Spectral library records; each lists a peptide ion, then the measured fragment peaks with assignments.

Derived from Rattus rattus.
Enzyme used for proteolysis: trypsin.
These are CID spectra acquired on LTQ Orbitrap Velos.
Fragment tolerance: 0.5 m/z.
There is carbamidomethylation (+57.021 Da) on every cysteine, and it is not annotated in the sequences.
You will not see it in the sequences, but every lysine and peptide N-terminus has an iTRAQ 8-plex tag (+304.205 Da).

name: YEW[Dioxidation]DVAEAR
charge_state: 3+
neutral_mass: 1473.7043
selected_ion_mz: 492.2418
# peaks
m/z 175.1; rel 2 | m/z 201.2; rel 2 | m/z 219.3; rel 2 |
m/z 223.5; rel 1 | m/z 246.3; rel 8; assignment y2 | m/z 273.3; rel 3; assignment y5++ |
m/z 299.4; rel 2 | m/z 305.3; rel 8 | m/z 306.3; rel 1 |
m/z 330.6; rel 1 | m/z 334.2; rel 2 | m/z 357.4; rel 2 |
m/z 375.3; rel 22; assignment y3 | m/z 376.4; rel 4; assignment y3 13C | m/z 408.5; rel 2 |
m/z 428.4; rel 2 | m/z 439.9; rel 2; assignment y7++ | m/z 440.5; rel 2 |
m/z 445.4; rel 2 | m/z 446.4; rel 100; assignment y4 | m/z 447.4; rel 21; assignment y4 13C |
m/z 448.4; rel 2 | m/z 451.5; rel 2 | m/z 456.6; rel 1 |
m/z 457.3; rel 1 | m/z 463.3; rel 3 | m/z 465.9; rel 17; assignment b4++ |
m/z 467.3; rel 2 | m/z 468.4; rel 16; assignment b1 | m/z 469.4; rel 1; assignment b1 13C |
m/z 501.4; rel 25 | m/z 504.4; rel 7; assignment y8++ | m/z 506.4; rel 3; assignment b5-H2O++ |
m/z 511.2; rel 1 | m/z 515.4; rel 55; assignment b5++ | m/z 516.2; rel 2 |
m/z 525.5; rel 1 | m/z 527.6; rel 1 | m/z 534.2; rel 1 |
m/z 542.0; rel 2; assignment b6-H2O++ | m/z 544.2; rel 2 | m/z 545.3; rel 14; assignment y5 |
m/z 546.3; rel 3; assignment y5 13C | m/z 551.0; rel 16; assignment b6++ | m/z 586.0; rel 7 |
m/z 597.4; rel 10; assignment b2 | m/z 598.3; rel 2; assignment b2 13C | m/z 608.0; rel 1 |
m/z 614.4; rel 4 | m/z 615.5; rel 4; assignment b7++ | m/z 623.4; rel 2 |
m/z 626.3; rel 8 | m/z 627.2; rel 3 | m/z 651.5; rel 2 |
m/z 660.4; rel 7; assignment y6 | m/z 661.4; rel 2; assignment y6 13C | m/z 697.4; rel 2 |
m/z 712.3; rel 1 | m/z 815.5; rel 2; assignment b3 | m/z 878.5; rel 2 |
m/z 930.5; rel 30; assignment b4 | m/z 931.5; rel 10; assignment b4 13C | m/z 1029.5; rel 3; assignment b5 |
m/z 1030.6; rel 2; assignment b5 13C
$$$$
Probability: 0.90

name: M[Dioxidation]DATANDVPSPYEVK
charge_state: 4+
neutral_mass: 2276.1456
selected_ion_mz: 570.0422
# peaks
m/z 233.2; rel 7 | m/z 261.2; rel 7 | m/z 275.9; rel 9; assignment y2++ |
m/z 283.9; rel 8 | m/z 369.3; rel 9 | m/z 378.2; rel 7 |
m/z 390.3; rel 18 | m/z 396.7; rel 6 | m/z 404.7; rel 14 |
m/z 405.4; rel 7 | m/z 445.3; rel 7 | m/z 450.4; rel 7 |
m/z 451.4; rel 100; assignment y1 | m/z 452.3; rel 24; assignment y1 13C | m/z 453.4; rel 6 |
m/z 461.6; rel 9 | m/z 467.4; rel 48 | m/z 468.3; rel 12 |
m/z 470.5; rel 56; assignment y5++ | m/z 478.5; rel 30 | m/z 501.2; rel 7 |
m/z 503.2; rel 12 | m/z 511.4; rel 28 | m/z 513.6; rel 6 |
m/z 519.1; rel 16 | m/z 520.1; rel 26 | m/z 520.7; rel 8 |
m/z 521.5; rel 8 | m/z 528.1; rel 22 | m/z 528.9; rel 10 |
m/z 574.2; rel 19 | m/z 575.2; rel 7 | m/z 577.6; rel 14 |
m/z 578.5; rel 6 | m/z 583.3; rel 9; assignment b2 | m/z 604.0; rel 9 |
m/z 609.6; rel 6 | m/z 610.4; rel 6 | m/z 612.0; rel 17; assignment y8++ |
m/z 620.0; rel 7 | m/z 638.3; rel 15 | m/z 652.1; rel 6 |
m/z 670.1; rel 8 | m/z 673.4; rel 27 | m/z 674.4; rel 11 |
m/z 677.6; rel 7 | m/z 679.6; rel 19; assignment y3 | m/z 680.5; rel 6; assignment y3 13C |
m/z 695.6; rel 9 | m/z 726.6; rel 31; assignment y10++ | m/z 734.6; rel 11 |
m/z 739.4; rel 10 | m/z 755.3; rel 8; assignment b4 | m/z 762.1; rel 12; assignment y11++ |
m/z 812.8; rel 17; assignment y12++ | m/z 855.6; rel 9; assignment b13-H2O++ | m/z 856.6; rel 10 |
m/z 864.7; rel 10; assignment b13++ | m/z 939.6; rel 6; assignment y5 | m/z 1039.5; rel 16 |
m/z 1040.5; rel 8 | m/z 1055.5; rel 7; assignment b7 | m/z 1138.5; rel 7 |
m/z 1154.5; rel 8; assignment b8
$$$$
Probability: 0.85

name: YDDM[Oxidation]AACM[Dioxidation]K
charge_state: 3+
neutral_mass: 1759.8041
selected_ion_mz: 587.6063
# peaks
m/z 219.2; rel 12 | m/z 378.6; rel 16 | m/z 379.8; rel 41 |
m/z 387.8; rel 40; assignment y3++ | m/z 415.3; rel 19 | m/z 420.2; rel 13 |
m/z 422.3; rel 10 | m/z 423.4; rel 61; assignment y4++ or b4++ | m/z 431.3; rel 28 |
m/z 434.8; rel 10 | m/z 440.5; rel 11 | m/z 451.2; rel 100; assignment y1 |
m/z 452.2; rel 18; assignment y1 13C | m/z 458.0; rel 15 | m/z 458.8; rel 56; assignment y5++ or b5++ |
m/z 466.5; rel 34 | m/z 467.3; rel 50 | m/z 468.4; rel 18 |
m/z 493.4; rel 10 | m/z 494.3; rel 39; assignment b6++ | m/z 501.5; rel 11 |
m/z 502.4; rel 28 | m/z 504.4; rel 9 | m/z 520.5; rel 19 |
m/z 527.4; rel 10 | m/z 534.5; rel 19 | m/z 541.2; rel 12 |
m/z 546.2; rel 10 | m/z 548.3; rel 10 | m/z 550.5; rel 12 |
m/z 551.6; rel 17 | m/z 552.3; rel 14 | m/z 554.6; rel 13 |
m/z 555.7; rel 11 | m/z 560.3; rel 18 | m/z 598.4; rel 48 |
m/z 599.4; rel 11 | m/z 614.4; rel 41; assignment y2 | m/z 667.4; rel 41 |
m/z 698.4; rel 20; assignment b3 | m/z 714.4; rel 15 | m/z 720.7; rel 25 |
m/z 721.4; rel 33 | m/z 729.0; rel 32 | m/z 757.4; rel 11; assignment y3-NH3 |
m/z 758.4; rel 93 | m/z 759.5; rel 25 | m/z 761.7; rel 9 |
m/z 762.6; rel 16 | m/z 763.9; rel 44 | m/z 771.7; rel 17 |
m/z 772.5; rel 11 | m/z 774.5; rel 56; assignment y3 | m/z 775.4; rel 11; assignment y3 13C |
m/z 829.5; rel 11 | m/z 845.4; rel 51; assignment y4 or b4 | m/z 846.4; rel 15 |
m/z 861.5; rel 18 | m/z 915.8; rel 10 | m/z 916.4; rel 59; assignment y5 or b5 |
m/z 917.5; rel 18 | m/z 932.4; rel 24 | m/z 987.5; rel 59; assignment b6 |
m/z 988.5; rel 16; assignment b6 13C
$$$$
Probability: 0.90